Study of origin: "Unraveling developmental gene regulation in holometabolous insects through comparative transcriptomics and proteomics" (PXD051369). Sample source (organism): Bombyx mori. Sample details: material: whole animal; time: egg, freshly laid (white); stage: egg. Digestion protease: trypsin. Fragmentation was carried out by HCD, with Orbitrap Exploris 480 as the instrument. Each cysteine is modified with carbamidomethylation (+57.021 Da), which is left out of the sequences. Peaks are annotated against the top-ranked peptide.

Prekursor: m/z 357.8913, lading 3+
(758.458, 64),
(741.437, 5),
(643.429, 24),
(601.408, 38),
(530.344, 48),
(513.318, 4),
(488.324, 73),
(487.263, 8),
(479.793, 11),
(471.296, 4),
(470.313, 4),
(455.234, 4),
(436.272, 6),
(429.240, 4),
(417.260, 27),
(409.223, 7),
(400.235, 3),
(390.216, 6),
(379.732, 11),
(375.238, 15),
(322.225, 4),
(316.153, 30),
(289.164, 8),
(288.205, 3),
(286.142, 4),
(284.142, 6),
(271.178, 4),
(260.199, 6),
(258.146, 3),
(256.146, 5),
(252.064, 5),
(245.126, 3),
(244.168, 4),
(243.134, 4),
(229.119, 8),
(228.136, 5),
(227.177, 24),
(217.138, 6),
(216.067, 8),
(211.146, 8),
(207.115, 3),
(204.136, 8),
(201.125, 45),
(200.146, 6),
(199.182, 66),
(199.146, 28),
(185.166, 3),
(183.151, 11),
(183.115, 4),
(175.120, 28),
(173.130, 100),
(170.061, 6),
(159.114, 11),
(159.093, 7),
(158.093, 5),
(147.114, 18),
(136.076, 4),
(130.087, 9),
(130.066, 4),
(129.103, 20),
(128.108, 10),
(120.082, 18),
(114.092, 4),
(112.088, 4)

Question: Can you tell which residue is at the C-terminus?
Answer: Arginine (R).

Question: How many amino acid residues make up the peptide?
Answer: Number of residues: 9.

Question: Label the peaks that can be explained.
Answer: imm R-17 = 112.088 | y1-17 = 158.093 | a2 = 173.130 | y1 = 175.120 | b2-18 = 183.115 | int IL-28 = 199.182 | b2 = 201.125 | int IL = 227.177 | int LD = 229.119 | y2 = 289.164 | int SLD = 316.153 | y6^2+ = 379.732 | y3-17 = 400.235 | y3 = 417.260 | b4 = 429.240 | y7^2+ = 436.272 | y8^2+ = 479.793 | y4-17 = 513.318 | y4 = 530.344 | y5 = 643.429 | y6-17 = 741.437 | y6 = 758.458

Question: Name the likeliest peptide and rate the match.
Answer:
1. ISLDILKNR	very high, 99%

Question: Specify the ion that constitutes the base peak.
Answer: m/z 173.130 is a2: the first 2 residues (IS), charge 1+, minus CO.

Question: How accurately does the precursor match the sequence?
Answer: Calculated m/z: 357.8889; error: +6.8 ppm.